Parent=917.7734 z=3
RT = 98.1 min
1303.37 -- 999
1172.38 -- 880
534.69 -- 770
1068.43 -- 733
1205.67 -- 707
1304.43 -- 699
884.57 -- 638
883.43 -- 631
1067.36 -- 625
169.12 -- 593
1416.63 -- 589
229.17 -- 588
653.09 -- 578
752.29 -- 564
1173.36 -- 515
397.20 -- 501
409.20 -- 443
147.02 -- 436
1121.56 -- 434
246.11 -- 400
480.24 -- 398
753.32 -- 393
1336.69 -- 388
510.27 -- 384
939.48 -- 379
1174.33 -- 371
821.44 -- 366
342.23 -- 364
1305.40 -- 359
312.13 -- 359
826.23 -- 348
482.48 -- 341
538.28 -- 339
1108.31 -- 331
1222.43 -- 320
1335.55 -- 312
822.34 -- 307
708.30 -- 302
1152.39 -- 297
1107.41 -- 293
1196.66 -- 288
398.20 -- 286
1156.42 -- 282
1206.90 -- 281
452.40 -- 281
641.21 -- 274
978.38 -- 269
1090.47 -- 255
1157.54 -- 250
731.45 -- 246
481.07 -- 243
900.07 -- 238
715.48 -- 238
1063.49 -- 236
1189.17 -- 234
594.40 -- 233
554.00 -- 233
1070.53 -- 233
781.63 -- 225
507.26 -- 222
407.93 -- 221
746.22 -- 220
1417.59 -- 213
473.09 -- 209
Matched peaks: y1 at 147.02, y2 at 246.11, b3 at 342.23, y3 at 409.20, b5 at 510.27, y4 at 538.28, y6 at 752.29, b8 at 821.44, y7 at 883.43, y15-H2O++ at 900.07, b20++ at 1107.41, y19++ at 1121.56, y9 at 1156.42, y9 isotope at 1157.54, b21++ at 1172.38, y21-H2O++ at 1196.66, y21++ at 1205.67, y10 or b23++ at 1303.37, b13 at 1335.55, y11 at 1416.63, y11 isotope at 1417.59
First choice: IDIPAPDVNTNGQIM(+15.99)SWMVDEYVK (75%); IDIPAPDVNTNGQIMSWM(+15.99)VDEYVK (20%)
The peaks do not settle the modification site.
Protein match: Glutamate dehydrogenase (gluD, D6GU59) | Location: 140-163

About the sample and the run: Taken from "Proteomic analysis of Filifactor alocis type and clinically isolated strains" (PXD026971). Sampled organism(s): Filifactor alocis. Sample conditions: material: cells; medium: fastidious anaerobe agar; time: 3 days; extract: tryptic digest (PreOmics iST). Proteolytic enzyme: trypsin. MS/MS on Orbitrap Fusion, fragmentation by HCD. The fragment scans are low resolution (about ±0.5 m/z).